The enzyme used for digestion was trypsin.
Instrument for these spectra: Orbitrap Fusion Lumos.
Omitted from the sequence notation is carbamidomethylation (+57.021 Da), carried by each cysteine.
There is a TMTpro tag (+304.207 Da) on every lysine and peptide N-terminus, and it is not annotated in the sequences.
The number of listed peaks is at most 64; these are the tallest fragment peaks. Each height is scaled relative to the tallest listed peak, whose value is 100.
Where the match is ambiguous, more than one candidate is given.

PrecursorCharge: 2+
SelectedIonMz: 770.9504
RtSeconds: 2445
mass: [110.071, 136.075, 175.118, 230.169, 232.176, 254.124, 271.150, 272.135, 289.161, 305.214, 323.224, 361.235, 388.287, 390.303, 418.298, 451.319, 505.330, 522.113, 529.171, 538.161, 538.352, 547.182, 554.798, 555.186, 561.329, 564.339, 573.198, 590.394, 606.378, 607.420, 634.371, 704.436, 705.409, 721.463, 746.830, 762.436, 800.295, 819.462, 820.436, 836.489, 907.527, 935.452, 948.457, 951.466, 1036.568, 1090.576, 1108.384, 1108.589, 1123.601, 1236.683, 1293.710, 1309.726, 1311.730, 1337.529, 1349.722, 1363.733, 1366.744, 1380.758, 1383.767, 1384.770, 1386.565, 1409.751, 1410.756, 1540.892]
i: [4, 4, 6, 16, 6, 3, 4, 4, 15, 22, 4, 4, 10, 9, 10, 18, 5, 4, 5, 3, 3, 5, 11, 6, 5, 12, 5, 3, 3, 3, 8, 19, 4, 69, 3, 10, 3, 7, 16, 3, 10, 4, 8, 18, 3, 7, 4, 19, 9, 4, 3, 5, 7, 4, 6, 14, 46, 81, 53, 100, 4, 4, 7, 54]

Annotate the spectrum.
451.319 y1; 607.420 y2; 721.463 y3; 836.489 y4; 907.527 y5; 1036.568 y6; 1123.601 y7; 418.298 b1; 505.330 b2; 634.371 b3; 705.409 b4; 820.436 b5; 1090.576 b7; 590.394 y2-NH3; 704.436 y3-NH3; 819.462 y4-NH3; 390.303 a1; 606.378 a3; 762.436 parent-NH3 2+; 1540.892 parent; 305.214 tag ion

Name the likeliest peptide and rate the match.
1. LSEADNRK 99%